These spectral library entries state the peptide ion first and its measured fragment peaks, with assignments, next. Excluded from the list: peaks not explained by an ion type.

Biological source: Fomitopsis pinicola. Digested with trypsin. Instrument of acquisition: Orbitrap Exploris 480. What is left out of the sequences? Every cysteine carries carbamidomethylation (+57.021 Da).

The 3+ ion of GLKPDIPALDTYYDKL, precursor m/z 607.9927
132.102 [7.6] y1+
136.076 [61.1] imm(Y)
141.102 [17.4] b3-H2O++
143.118 [18.1] a2+
169.097 [30.3] int. PA
213.087 [25.9] int. PD
217.080 [4.9] int. DT
229.118 [10.2] int. DI
237.125 [24.7] int. TY-CO
244.128 [21.2] int. DK
260.196 [33.6] y2+
265.117 [7.9] int. TY
282.181 [7.4] b3-NH3+
326.171 [23.6] int. PDI
330.166 [5.5] int. LDT
361.215 [10.7] b7++
362.135 [14.2] int. DTY-H2O
375.225 [20.9] y3+
380.147 [8.4] int. DTY
397.208 [19.2] int. DIPA
407.189 [6.8] int. YDK
442.158 [9.6] int. YYD
454.263 [23.2] int. LKPD
511.287 [13.6] b5+
520.281 [6.7] y4-H2O+
538.287 [29.6] y4+
543.207 [7.1] int. DTYY
596.376 [10.8] a6+
606.356 [12.6] b6-H2O+
624.372 [100.0] b6+
701.352 [17.1] y5+
792.457 [45.0] b8+
802.397 [18.9] y6+
899.411 [10.8] y7-H2O+
917.428 [27.2] y7+
1030.507 [10.1] y8+
Est. probability: 99%

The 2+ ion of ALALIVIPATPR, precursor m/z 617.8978
157.133 [28.6] a2+
175.119 [29.6] y1+
185.128 [57.4] b2+
256.166 [94.5] b3+
369.249 [37.2] b4+
541.310 [65.3] y5+
654.401 [31.6] y6+
753.467 [100.0] y7+
866.544 [58.3] y8+
Est. probability: 99%

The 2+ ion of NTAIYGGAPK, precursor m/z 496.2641
129.102 [100.0] y1-H2O+
136.076 [66.4] imm(Y)
147.112 [55.7] y1+
188.104 [45.6] a2+
216.098 [97.1] b2+
244.166 [97.7] y2+
429.247 [55.7] y5+
592.315 [54.5] y6+
705.397 [37.2] y7+
776.435 [59.6] y8+
Est. probability: 99%